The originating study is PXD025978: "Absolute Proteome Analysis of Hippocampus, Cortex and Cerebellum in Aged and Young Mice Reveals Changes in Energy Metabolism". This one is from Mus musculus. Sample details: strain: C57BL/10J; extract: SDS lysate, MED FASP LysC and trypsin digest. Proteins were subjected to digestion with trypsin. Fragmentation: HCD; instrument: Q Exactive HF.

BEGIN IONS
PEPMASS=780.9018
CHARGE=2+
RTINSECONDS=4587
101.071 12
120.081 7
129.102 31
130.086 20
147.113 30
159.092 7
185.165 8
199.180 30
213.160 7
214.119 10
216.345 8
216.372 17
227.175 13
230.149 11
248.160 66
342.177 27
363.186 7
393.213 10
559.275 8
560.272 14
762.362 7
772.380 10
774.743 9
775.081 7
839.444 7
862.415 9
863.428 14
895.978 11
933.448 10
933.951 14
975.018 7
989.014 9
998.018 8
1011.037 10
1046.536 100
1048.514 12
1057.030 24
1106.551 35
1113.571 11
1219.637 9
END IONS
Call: VNQIGSVTEAIQACK, 0.90
PTMs: none | Formula: C65H113N19O23S | Monoisotopic mass: 1559.7977 Da | Precursor error: -5.6 ppm | Bonds covered: 5 of 14 | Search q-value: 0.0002 | Protein match: Gamma-enolase (Eno2, P17183) | Order taken from the database: V1-N2, G5-V7, T8-C14
Annotation:
- 147.11: y(1) +K
- 863.43: y(8)
- 1106.55: y(11) +GSV
- 1219.64: y(12) +I
- 214.12: b(2) +VN
- 342.18: b(3) +Q
- 129.10: y(1)-H2O
- 130.09: y(1)-NH3
- 101.07: immonium Q